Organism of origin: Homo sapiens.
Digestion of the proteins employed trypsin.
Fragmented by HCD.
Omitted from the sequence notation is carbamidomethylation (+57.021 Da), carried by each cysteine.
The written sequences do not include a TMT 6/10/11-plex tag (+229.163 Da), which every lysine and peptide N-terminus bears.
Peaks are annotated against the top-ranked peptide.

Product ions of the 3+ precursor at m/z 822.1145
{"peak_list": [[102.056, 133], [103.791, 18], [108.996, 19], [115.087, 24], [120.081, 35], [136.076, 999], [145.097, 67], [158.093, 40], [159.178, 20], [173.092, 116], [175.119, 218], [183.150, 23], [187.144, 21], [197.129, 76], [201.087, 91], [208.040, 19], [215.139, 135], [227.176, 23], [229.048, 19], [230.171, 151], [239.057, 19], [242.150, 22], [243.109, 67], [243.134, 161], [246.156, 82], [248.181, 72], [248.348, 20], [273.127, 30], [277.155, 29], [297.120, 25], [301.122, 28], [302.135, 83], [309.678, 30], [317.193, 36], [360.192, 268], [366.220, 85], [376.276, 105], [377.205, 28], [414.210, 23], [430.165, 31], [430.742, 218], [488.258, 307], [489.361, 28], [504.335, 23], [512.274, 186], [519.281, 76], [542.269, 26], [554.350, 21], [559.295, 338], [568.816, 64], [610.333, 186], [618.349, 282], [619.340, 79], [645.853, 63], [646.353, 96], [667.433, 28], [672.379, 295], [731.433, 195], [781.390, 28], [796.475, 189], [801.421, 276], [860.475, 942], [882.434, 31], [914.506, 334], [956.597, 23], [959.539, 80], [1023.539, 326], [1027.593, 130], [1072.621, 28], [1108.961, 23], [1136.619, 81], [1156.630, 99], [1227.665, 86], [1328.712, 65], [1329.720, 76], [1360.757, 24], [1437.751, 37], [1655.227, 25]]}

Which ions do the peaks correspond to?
[(175.119, "y(1)+ +R"), (246.156, "y(2)+ +A"), (317.193, "y(3)+ +A"), (488.258, "y(5)+ +GN"), (559.295, "y(6)+ +A"), (672.379, "y(7)+ +L"), (801.421, "y(8)+ +E"), (914.506, "y(9)+ +L"), (1027.593, "y(10)+ +I"), (1156.630, "y(11)+ +E"), (1227.665, "y(12)+ +A"), (1328.712, "y(13)+ +T"), (377.205, "b(1)+ +M[Oxidation]"), (519.281, "b(3)+ +AA"), (618.349, "b(4)+ +V"), (731.433, "b(5)+ +L"), (860.475, "b(6)+ +E"), (1023.539, "b(7)+ +Y"), (1136.619, "b(8)+ +L"), (1437.751, "b(11)+ +TAE"), (158.093, "y(1)-NH3+"), (414.210, "y(4)-NH3+"), (542.269, "y(6)-NH3+"), (554.350, "b(4)-CH4SO+"), (667.433, "b(5)-CH4SO+"), (796.475, "b(6)-CH4SO+"), (959.539, "b(7)-CH4SO+"), (1072.621, "b(8)-CH4SO+"), (145.097, "internal TA-CO"), (173.092, "internal TA"), (187.144, "internal LT-CO"), (197.129, "internal LT-H2O"), (201.087, "internal AE"), (215.139, "internal LT"), (227.176, "internal IL"), (242.150, "internal AAV"), (243.109, "internal AGN"), (243.134, "internal LE"), (277.155, "internal YL"), (302.135, "internal TAE"), (102.056, "Imm-E"), (136.076, "Imm-Y"), (230.171, "cleaved tag"), (1329.720, "y(13)+ isotope")]

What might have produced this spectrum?
M[Oxidation]AAVLEYLTAEILELAGNAAR
Probability correct: 0.99

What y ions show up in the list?
y1, y2, y3, y5, y6, y7, y8, y9, y10, y11, y12 and y13.